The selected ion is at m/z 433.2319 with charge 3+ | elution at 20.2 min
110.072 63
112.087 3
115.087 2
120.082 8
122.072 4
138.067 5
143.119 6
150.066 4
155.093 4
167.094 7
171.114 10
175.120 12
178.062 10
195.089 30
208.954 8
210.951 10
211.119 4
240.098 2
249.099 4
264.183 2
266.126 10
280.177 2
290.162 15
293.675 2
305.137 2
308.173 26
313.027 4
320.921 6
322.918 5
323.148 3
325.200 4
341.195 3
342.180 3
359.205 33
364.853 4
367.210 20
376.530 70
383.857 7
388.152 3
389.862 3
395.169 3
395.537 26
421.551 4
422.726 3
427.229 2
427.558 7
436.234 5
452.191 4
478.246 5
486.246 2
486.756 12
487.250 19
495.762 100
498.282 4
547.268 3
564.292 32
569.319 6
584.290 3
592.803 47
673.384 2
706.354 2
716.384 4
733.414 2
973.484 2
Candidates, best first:
  LGHQEFARPSR: 0.99
Modified residues: none
Error: +4.0 ppm
Matched intensity: 85%
Order not shown by the fragments: A7-R8, P9-S10
Fragment annotation:
110.072 63 immonium H
112.087 3 immonium R-17
115.087 2 ?
120.082 8 immonium F
122.072 4 ?
138.067 5 ?
143.119 6 a_2
150.066 4 ?
155.093 4 ?
167.094 7 internal GH-28
171.114 10 b_2
175.120 12 y_1
178.062 10 ?
195.089 30 internal GH
208.954 8 ?
210.951 10 ?
211.119 4 ?
240.098 2 ?
249.099 4 ?
264.183 2 ?
266.126 10 internal HQ
280.177 2 a_3
290.162 15 b_3-18
293.675 2 y_5^2
305.137 2 ?
308.173 26 b_3
313.027 4 ?
320.921 6 ?
322.918 5 ?
323.148 3 internal GHQ
325.200 4 internal ARP
341.195 3 y_3-18
342.180 3 y_3-17
359.205 33 y_3
364.853 4 ?
367.210 20 y_6^2
376.530 70 y_9^3
383.857 7 ?
388.152 3 ?
389.862 3 ?
395.169 3 internal HQE
395.537 26 y_10^3
421.551 4 ?
422.726 3 y_7-18^2
427.229 2 prec-18^3
427.558 7 prec-17^3
436.234 5 b_4
452.191 4 internal GHQE
478.246 5 ?
486.246 2 ?
486.756 12 y_8-18^2
487.250 19 y_8-17^2
495.762 100 y_8^2
498.282 4 y_4-17
547.268 3 b_5-18
564.292 32 y_9^2
569.319 6 y_5-17
584.290 3 y_10-17^2
592.803 47 y_10^2
673.384 2 ?
706.354 2 ?
716.384 4 y_6-17
733.414 2 y_6
973.484 2 y_8-17

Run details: Sampled organism(s): Homo sapiens. Tandem mass spectra were obtained by HCD.